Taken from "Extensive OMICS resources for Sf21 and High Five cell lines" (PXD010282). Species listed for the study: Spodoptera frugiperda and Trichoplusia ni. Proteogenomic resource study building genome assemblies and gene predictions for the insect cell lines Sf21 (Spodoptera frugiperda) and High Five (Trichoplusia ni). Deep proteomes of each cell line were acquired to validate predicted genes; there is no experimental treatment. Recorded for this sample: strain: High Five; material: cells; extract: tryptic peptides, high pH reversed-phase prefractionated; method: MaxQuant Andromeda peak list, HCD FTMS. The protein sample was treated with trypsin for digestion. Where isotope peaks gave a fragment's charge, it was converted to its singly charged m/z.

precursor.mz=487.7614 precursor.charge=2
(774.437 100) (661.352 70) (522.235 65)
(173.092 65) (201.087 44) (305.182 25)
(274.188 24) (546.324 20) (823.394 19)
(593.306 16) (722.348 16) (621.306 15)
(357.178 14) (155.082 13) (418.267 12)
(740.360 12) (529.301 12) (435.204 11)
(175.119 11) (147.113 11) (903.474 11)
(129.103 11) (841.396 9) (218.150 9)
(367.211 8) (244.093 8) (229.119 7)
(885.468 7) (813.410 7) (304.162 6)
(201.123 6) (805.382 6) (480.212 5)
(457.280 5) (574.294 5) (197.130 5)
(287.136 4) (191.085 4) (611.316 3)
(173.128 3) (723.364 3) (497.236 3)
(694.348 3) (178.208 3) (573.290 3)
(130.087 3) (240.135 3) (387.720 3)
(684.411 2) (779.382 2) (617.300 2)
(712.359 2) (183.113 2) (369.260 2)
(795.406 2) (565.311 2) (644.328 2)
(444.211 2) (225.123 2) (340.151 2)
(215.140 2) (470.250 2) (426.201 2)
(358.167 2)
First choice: AEIDQLSAK, very strong
Modifications: none
Calculated monoisotopic mass: 973.5080 Da
Precursor error: +0.2 ppm
Protein's organism: Trichoplusia ni
Neutral mass: 973.508 Da
Explained peaks:
(774.437 100)[y7] (661.352 70)[y6] (522.235 65)[n/a]
(173.092 65)[a2] (201.087 44)[b2] (305.182 25)[y3]
(274.188 24)[n/a] (546.324 20)[y5] (823.394 19)[n/a]
(593.306 16)[n/a] (722.348 16)[n/a] (621.306 15)[n/a]
(357.178 14)[internal-IDQ] (155.082 13)[n/a] (418.267 12)[y4]
(740.360 12)[n/a] (529.301 12)[y5-NH3] (435.204 11)[n/a]
(175.119 11)[n/a] (147.113 11)[y1] (903.474 11)[y8]
(129.103 11)[y1-H2O] (841.396 9)[n/a] (218.150 9)[y2]
(367.211 8)[n/a] (244.093 8)[internal-DQ] (229.119 7)[internal-ID]
(885.468 7)[y8-H2O] (813.410 7)[n/a] (304.162 6)[n/a]
(201.123 6)[y2-NH3] (805.382 6)[n/a] (480.212 5)[n/a]
(457.280 5)[n/a] (574.294 5)[n/a] (197.130 5)[n/a]
(287.136 4)[n/a] (191.085 4)[n/a] (611.316 3)[n/a]
(173.128 3)[n/a] (723.364 3)[n/a] (497.236 3)[n/a]
(694.348 3)[n/a] (178.208 3)[n/a] (573.290 3)[n/a]
(130.087 3)[y1-NH3] (240.135 3)[n/a] (387.720 3)[y7²⁺]
(684.411 2)[n/a] (779.382 2)[n/a] (617.300 2)[n/a]
(712.359 2)[n/a] (183.113 2)[n/a] (369.260 2)[n/a]
(795.406 2)[n/a] (565.311 2)[n/a] (644.328 2)[y6-NH3]
(444.211 2)[internal-DQLS] (225.123 2)[n/a] (340.151 2)[n/a]
(215.140 2)[n/a] (470.250 2)[n/a] (426.201 2)[n/a]
(358.167 2)[n/a]